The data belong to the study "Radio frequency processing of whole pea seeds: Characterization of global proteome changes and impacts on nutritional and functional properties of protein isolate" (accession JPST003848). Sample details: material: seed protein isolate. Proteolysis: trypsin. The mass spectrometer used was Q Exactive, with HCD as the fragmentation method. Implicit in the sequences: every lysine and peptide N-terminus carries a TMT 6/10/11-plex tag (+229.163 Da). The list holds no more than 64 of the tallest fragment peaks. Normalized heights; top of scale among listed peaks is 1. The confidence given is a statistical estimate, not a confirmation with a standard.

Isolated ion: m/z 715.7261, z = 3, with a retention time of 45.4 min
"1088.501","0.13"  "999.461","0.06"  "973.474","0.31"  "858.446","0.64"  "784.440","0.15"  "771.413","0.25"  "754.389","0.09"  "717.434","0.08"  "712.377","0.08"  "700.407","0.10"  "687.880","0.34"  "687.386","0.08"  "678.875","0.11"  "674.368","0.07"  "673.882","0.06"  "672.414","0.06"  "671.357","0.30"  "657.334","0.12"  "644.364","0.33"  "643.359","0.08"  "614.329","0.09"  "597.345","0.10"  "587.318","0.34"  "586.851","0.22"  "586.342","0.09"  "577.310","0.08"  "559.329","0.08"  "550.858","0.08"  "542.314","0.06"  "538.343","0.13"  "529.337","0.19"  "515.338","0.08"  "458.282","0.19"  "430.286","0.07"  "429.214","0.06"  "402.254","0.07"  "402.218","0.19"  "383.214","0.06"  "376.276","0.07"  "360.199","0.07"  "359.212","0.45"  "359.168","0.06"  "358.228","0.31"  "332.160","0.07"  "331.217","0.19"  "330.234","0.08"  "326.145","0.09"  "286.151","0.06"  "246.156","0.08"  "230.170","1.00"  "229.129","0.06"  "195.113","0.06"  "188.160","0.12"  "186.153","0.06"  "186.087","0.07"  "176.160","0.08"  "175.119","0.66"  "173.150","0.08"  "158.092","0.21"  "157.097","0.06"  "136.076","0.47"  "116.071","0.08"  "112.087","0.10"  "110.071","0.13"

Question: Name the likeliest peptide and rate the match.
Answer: EVELKN(+0.98)DSPPPYAAR - almost certain

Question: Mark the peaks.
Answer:
- 112.09: R-NH3 immonium
- 136.08: Y immonium
- 158.09: y1-NH3
- 175.12: y1
- 195.11: int. PP
- 229.13: y2-NH3
- 230.17: whole tag
- 246.16: y2
- 331.22: a1
- 332.16: int. PYA
- 359.21: b1
- 429.21: int. PPYA
- 430.29: a2
- 458.28: b2
- 529.34: b5++
- 559.33: a3
- 577.31: y5
- 586.85: b6++
- 644.36: b7++
- 657.33: y6-NH3
- 672.41: a4
- 674.37: y6
- 678.88: b8-H2O++
- 687.88: b8++
- 700.41: b4
- 754.39: y7-NH3
- 771.41: y7
- 858.45: y8
- 973.47: y9
- 1088.50: y10

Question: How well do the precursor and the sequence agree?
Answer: Calculated m/z 715.7246 implies an error of +2.1 ppm.

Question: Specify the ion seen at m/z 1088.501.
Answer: m/z 1088.501 = y10; the last 10 residues (NDSPPPYAAR), charge 1+.